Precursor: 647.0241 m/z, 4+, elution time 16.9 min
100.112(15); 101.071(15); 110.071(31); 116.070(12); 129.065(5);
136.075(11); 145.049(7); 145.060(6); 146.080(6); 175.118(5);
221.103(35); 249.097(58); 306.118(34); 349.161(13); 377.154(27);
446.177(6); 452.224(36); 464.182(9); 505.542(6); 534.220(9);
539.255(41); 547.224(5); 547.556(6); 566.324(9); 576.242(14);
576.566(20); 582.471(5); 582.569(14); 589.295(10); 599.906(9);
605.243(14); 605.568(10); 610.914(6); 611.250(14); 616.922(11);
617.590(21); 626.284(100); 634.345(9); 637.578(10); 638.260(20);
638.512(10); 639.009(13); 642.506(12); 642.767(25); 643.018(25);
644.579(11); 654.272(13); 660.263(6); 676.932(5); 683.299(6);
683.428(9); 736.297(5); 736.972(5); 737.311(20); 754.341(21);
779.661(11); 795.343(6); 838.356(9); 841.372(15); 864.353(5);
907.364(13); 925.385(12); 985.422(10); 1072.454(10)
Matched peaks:
175.118	y1 +R
452.224	y4 +GYG
539.255	y5 +S
626.284	y6 +S
754.341	y7 +Q
841.372	y8 +S
985.422	y10 +GS
1072.454	y11 +S
838.356	y17^2
925.385	y19^2 +SS
736.972	y23^3
779.661	y25^3 +GA
249.097	b2 +[Gln->pyro-Glu]-QH
306.118	b3 +G
377.154	b4 +A
464.182	b5 +S
736.297	b8 +SGQ
660.263	b14^2
534.220	b17^3 +HGS
611.250	b20^3 +GSS
737.311	y7-17
145.049	b3-17^2
446.177	b5-18
907.364	b20-18^2
221.103	a2
349.161	a4
642.506	parent-18^4
642.767	parent-17^4
129.065	internal GA
145.060	internal SG
101.071	immonium Q
110.071	immonium H
136.075	immonium Y
643.018	parent-17^4 iso1
Assignment: [Gln->pyro-Glu]-QHGASSGQSSSHGQHGSGSSQSSGYGR 0.99
Modifications: cyclisation to pyroglutamate on the N-terminus
Formula: C100H149N39O43
Calculated monoisotopic mass: 2584.0671 Da
Matched intensity: 68%
Bond coverage: 15 of 26
Source protein: Hornerin (HRNR, Q86YZ3)
Neutral mass: 2584.067 Da
Residues whose order the peaks leave open: Q1-H2, S6-Q8, S11-Q14, H15-G16, G18-S19, G24-G26

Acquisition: In terms of species, the sample is from Homo sapiens. Experimental condition: material: cultured cells; method: SILAC triplex (light, medium, heavy), Q Exactive HCD DDA; mixed cell types: embryonic stem cells, embryonic stem cell-derived MSC, bone marrow-derived MSC; extract: nuclear protein fraction; fraction: 11. Dissociation method: HCD.